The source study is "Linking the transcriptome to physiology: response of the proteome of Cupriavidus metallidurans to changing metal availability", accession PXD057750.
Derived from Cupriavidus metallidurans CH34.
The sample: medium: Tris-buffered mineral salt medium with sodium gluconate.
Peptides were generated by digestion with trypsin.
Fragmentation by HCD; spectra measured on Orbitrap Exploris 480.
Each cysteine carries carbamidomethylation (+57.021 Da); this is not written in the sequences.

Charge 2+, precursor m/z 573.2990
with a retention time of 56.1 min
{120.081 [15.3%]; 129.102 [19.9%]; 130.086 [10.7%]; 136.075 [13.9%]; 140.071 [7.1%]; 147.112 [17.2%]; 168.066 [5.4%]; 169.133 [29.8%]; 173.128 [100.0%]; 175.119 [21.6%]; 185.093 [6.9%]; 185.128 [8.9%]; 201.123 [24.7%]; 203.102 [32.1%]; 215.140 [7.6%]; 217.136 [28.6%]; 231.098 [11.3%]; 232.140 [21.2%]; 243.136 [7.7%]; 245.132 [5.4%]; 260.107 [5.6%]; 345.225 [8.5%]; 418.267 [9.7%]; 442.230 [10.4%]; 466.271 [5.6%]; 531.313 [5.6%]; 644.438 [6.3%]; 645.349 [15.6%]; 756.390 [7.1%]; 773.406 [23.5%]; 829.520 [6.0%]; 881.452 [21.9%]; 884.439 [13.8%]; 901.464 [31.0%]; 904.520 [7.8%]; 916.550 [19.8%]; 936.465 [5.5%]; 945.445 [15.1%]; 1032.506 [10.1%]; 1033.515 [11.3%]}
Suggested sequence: IMQQNWIGR (99%)
Mods: none
Monoisotopic mass: 1144.5811 Da
Error: +2.0 ppm
Backbone bonds with an ion: 7 of 8
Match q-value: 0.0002
Species: Cupriavidus metallidurans
Precursor neutral mass: 1144.583 Da
Residues the ladder does not order: N5-W6
Marked peaks: y1 175.119, y2 232.140, y3 345.225, y5 645.349, y6 773.406, y7 901.464, y8 1032.506, b2 245.132, y7-17 884.439, a2 217.136, y8 13C 1033.515